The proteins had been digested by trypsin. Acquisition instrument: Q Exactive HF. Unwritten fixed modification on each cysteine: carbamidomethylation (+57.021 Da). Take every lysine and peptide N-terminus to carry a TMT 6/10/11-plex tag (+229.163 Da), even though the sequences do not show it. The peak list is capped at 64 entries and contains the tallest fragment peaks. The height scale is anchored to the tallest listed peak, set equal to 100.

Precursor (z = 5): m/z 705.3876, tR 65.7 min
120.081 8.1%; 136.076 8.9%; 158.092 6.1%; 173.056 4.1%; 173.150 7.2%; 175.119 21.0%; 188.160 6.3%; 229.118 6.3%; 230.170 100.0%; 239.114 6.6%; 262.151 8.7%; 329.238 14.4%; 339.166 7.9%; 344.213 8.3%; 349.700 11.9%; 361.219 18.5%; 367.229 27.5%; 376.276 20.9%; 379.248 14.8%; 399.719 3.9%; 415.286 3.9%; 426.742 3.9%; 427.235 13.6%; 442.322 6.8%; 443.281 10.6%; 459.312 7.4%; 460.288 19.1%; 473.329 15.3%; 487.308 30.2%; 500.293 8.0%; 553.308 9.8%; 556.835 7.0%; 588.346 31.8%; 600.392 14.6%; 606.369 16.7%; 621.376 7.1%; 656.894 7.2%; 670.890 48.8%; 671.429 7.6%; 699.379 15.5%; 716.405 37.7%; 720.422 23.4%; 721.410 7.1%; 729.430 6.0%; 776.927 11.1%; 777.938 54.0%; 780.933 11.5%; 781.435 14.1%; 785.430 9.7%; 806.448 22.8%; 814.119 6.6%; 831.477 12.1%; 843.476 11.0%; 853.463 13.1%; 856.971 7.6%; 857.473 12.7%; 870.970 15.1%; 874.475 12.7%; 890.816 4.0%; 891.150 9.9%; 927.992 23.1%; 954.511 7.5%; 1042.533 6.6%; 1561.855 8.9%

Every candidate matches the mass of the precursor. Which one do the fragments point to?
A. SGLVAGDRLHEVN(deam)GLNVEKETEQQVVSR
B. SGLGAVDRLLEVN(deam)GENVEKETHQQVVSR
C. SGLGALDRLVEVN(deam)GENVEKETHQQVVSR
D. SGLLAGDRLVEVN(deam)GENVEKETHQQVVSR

Answer: D
For the b and y ions, the match counts are 9 for A, 21 for B, 24 for C and 26 for D.

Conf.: 99%
Fragment ions:
175.119 → y_1+
262.151 → y_2+
361.219 → y_3+
460.288 → y_4+
588.346 → y_5+
716.405 → y_6+
853.463 → y_7+
427.235 → y_7++
954.511 → y_8+
785.430 → y_11++
1042.533 → y_16++
487.308 → b_3+
600.392 → b_4+
671.429 → b_5+
843.476 → b_7+
500.293 → b_8++
556.835 → b_9++
606.369 → b_10++
670.890 → b_11++
720.422 → b_12++
777.938 → b_13++
806.448 → b_14++
870.970 → b_15++
927.992 → b_16++
814.119 → b_19+++
890.816 → b_21+++
158.092 → y_1-NH3+
699.379 → y_6-NH3+
349.700 → y_6-H2O++
459.312 → a_3+
173.056 → internal-GD
229.118 → internal-VE
239.114 → internal-TH
230.170 → tag ion
891.150 → b_21+++ M+1